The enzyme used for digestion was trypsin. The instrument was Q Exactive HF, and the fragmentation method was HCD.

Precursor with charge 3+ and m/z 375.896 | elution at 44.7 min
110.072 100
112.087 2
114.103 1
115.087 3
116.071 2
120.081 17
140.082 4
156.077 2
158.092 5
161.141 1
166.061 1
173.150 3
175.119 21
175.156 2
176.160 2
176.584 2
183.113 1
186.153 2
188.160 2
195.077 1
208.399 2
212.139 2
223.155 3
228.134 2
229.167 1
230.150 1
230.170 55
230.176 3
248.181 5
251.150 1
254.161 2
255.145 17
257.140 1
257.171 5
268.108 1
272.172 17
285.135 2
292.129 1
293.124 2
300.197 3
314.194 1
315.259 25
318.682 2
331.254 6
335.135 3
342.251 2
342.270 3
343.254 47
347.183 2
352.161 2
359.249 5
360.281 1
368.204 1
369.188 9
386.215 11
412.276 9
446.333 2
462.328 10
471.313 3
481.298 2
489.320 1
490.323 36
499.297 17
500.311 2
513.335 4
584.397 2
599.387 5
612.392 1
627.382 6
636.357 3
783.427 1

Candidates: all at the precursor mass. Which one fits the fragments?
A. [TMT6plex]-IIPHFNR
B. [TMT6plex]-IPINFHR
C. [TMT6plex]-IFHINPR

C, namely [TMT6plex]-IFHINPR.

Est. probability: 99%
Fragment ions: 110.072 = imm(H), 112.087 = imm(R-NH3), 120.081 = imm(F), 158.092 = y1-NH3, 175.119 = y1, 223.155 = HI-CO internal, 228.134 = IN internal, 230.170 = tag ion, 251.150 = HI internal, 254.161 = y2-H2O, 255.145 = y2-NH3, 257.140 = FH-CO internal, 272.172 = y2, 285.135 = FH internal, 314.194 = b3^2, 315.259 = a1, 318.682 = y5^2, 343.254 = b1, 368.204 = y3-H2O, 369.188 = y3-NH3, 386.215 = y3, 462.328 = a2, 490.323 = b2, 499.297 = y4, 599.387 = a3, 627.382 = b3, 636.357 = y5, 783.427 = y6